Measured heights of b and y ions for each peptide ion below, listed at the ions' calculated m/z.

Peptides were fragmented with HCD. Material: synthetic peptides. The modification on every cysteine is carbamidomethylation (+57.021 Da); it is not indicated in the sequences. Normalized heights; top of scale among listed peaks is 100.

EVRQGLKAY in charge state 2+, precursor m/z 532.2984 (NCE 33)
  182.081|37 y1
  229.118|2 b2
  253.118|30 y2
  381.213|12 y3
  385.219|8 b3
  406.243|7 b7++
  441.761|100 b8++
  467.777|12 y8++
  513.278|3 b4
  570.299|15 b5
  683.383|97 b6
  811.478|53 b7
  835.478|6 y7
  882.516|6 b8

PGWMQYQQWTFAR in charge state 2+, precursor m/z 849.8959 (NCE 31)
  155.081|19 b2
  175.119|20 y1
  246.156|13 y2
  341.161|92 b3
  393.224|21 y3
  472.201|27 b4
  494.272|33 y4
  600.260|19 b5
  680.352|37 y5
  763.323|10 b6
  772.859|2 y11++
  808.410|40 y6
  891.382|6 b7
  936.469|68 y7
  1019.440|5 b8
  1099.532|100 y8
  1227.591|86 y9
  1306.567|1 b10
  1358.631|59 y10
  1544.710|7 y11
  1601.732|16 y12

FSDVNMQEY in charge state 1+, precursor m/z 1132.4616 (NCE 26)
  182.081|19 y1
  311.124|6 y2
  350.135|46 b3
  439.182|37 y3
  449.203|27 b4
  563.246|56 b5
  570.223|30 y4
  684.266|28 y5
  694.286|100 b6
  783.334|8 y6
  822.345|63 b7
  951.388|68 b8

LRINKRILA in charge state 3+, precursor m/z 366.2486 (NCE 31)
  203.139|12 y2
  270.192|24 b2
  391.261|100 b6++
  447.803|30 b7++
  472.324|25 y4
  492.327|53 y8++
  497.319|13 b4
  600.419|14 y5

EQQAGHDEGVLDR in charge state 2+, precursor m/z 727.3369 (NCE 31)
  175.119|51 y1
  258.108|37 b2
  290.146|15 y2
  386.167|19 b3
  403.230|25 y3
  470.728|17 y8++
  499.239|23 y9++
  534.757|15 y10++
  559.320|29 y5
  598.786|21 y11++
  651.284|18 b6
  662.816|21 y12++
  688.362|46 y6
  766.311|15 b7
  803.389|64 y7
  895.354|6 b8
  940.448|45 y8
  997.470|100 y9
  1051.444|16 b10
  1068.507|78 y10
  1196.565|29 y11
  1279.555|8 b12